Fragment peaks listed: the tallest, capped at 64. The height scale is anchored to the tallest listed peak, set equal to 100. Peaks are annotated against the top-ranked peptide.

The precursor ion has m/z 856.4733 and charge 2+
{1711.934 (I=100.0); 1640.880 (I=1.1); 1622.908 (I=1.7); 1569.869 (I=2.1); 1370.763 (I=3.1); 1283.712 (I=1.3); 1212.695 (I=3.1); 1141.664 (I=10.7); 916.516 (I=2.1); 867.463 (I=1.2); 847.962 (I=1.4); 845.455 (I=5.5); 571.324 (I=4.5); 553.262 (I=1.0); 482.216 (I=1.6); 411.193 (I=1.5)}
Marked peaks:
916.516,y10
1141.664,y12
571.324,y12++
1212.695,y13
1283.712,y14
1370.763,y15
1569.869,y17
1640.880,y18
867.463,b10
1622.908,b18
411.193,b5-H2O
553.262,b7-H2O
847.962,parent-NH3++
1711.934,parent
Match: AAQASAAPKAGTATGRIVA
Assignment confidence: 90%
Calculated monoisotopic mass: 1710.9377 Da; Precursor mass error: -3.3 ppm; Share of listed intensity explained: 95%; Backbone bonds with an ion: 9 of 18; Taxon: Mus musculus; Measured neutral mass: 1710.932 Da

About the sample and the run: Sample from Mus musculus. Dialysate: collected in capillaries, C18 ZipTip cleanup. Tissue: three-step extraction (water, acidified acetone, 0.25% formic acid). nanoElute C18 column (75 µm x 150 mm), 0.1% formic acid/acetonitrile gradient, timsTOF Pro, DDA-PASEF or PRM-PASEF. The workflow contained no protease digestion step. Mass spectrometer: timsTOF Pro.